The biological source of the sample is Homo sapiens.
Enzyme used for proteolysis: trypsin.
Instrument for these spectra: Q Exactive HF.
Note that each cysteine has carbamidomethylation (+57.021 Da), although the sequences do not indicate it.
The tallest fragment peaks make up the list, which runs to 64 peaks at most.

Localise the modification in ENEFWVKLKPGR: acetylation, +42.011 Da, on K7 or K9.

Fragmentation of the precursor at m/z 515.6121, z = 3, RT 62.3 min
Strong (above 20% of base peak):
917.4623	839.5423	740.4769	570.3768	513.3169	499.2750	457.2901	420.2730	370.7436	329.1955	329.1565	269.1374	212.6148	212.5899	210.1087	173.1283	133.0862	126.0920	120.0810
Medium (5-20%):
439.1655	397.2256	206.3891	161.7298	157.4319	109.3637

Answer: K7 (ENEFWVK[+42.0106]LKPGR). A modification at K7 accounts for y_4+ at 457.2901 and y_5+ at 570.3768, whereas one at K9 does not.

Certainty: 99%
Peak annotations: immonium F = 120.0810 | y_6+ = 740.4769 | y_3+ = 329.1955 | y_5+ = 570.3768 | y_6++ = 370.7436 | immonium K(ac)-NH3 = 126.0920 | y_7++ = 420.2730 | y_4+ = 457.2901 | y_7+ = 839.5423 | y_8++ = 513.3169